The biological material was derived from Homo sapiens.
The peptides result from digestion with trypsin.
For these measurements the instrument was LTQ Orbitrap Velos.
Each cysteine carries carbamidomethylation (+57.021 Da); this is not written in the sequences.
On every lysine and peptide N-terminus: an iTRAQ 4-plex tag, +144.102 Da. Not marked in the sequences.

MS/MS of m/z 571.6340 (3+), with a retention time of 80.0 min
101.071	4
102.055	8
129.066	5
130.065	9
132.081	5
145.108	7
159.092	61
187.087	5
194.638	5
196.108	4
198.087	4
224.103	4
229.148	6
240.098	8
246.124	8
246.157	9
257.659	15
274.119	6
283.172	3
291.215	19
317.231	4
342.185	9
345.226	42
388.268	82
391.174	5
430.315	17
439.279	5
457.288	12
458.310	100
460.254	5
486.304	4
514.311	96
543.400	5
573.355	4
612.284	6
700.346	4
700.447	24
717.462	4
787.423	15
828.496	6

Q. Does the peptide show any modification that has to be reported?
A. Yes: phosphorylation on S10.

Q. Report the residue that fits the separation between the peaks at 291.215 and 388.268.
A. Observed difference: 97.053. Matching residue: proline (P). Residue mass: 97.053.

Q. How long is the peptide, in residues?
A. Residues: 12.

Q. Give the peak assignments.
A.
mz,ion
101.071,imm(Q)
102.055,imm(E)
145.108,whole tag
159.092,imm(W)
194.638,y2^2
229.148,y3-98^2
246.124,internal-SW-28
246.157,b1
257.659,y4-98^2
274.119,internal-SW
291.215,y1
317.231,a2
345.226,b2
388.268,y2
391.174,y5-17^2
430.315,a3
457.288,y3-98
458.310,b3
514.311,y4-98
612.284,y4
787.423,y6-98
828.496,b6

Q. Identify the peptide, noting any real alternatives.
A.
#1 TVIIEQSWGS(ph)PK (secure, 99%)